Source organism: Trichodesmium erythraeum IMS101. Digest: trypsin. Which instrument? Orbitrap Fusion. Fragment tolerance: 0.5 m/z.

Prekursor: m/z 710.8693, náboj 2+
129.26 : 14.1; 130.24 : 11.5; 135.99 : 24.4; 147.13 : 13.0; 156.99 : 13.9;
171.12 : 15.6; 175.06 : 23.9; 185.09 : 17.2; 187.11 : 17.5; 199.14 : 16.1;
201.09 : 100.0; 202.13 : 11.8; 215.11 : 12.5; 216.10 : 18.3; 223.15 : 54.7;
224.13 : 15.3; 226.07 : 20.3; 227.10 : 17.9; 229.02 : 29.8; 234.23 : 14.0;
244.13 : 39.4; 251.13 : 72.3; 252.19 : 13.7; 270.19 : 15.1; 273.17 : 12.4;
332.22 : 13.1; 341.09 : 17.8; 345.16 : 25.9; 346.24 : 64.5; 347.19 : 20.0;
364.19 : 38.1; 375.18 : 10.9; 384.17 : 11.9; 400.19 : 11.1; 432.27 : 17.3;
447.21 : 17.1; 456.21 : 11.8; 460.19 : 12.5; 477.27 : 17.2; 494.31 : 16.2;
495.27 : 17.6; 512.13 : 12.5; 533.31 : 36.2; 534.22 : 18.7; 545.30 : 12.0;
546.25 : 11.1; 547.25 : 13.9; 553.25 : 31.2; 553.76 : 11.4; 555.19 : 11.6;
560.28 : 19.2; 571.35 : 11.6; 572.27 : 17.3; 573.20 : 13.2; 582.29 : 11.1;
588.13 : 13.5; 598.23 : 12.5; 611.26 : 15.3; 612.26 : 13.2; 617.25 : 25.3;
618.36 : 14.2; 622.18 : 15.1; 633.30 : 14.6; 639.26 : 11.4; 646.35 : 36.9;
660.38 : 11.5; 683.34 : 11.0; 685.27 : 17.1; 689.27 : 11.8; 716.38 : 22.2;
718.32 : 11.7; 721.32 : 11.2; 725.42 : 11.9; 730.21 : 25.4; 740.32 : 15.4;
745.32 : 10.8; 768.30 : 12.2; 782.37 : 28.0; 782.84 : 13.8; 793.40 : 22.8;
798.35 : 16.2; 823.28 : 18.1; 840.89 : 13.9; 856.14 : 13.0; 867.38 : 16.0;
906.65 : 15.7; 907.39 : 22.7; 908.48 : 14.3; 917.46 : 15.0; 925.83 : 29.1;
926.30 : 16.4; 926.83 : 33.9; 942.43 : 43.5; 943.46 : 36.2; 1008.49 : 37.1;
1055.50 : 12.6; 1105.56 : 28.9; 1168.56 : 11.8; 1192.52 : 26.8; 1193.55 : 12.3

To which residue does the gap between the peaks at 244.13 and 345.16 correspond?
With a residue mass of 101.05, threonine (T) matches the gap of 101.03.

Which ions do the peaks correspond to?
147.13 (y1 +K) | 244.13 (y2 +P) | 345.16 (y3 +T) | 533.31 (y5 +ST) | 646.35 (y6 +I) | 793.40 (y7 +F) | 907.39 (y8 +N) | 1008.49 (y9 +T) | 1105.56 (y10 +P) | 553.25 (y10++) | 1192.52 (y11 +S) | 229.02 (b2 +DI) | 226.07 (y2-H2O) | 611.26 (b6-NH3) | 201.09 (a2) | 908.48 (y8 iso1) | 1193.55 (y11 iso1)

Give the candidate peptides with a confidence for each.
DISPTNFISTTPK
Estimated probability: 0.99

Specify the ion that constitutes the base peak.
What appears at m/z 201.09 is a2, namely the first 2 residues (DI), charge 1+, minus CO.

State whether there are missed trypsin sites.
The peptide contains none.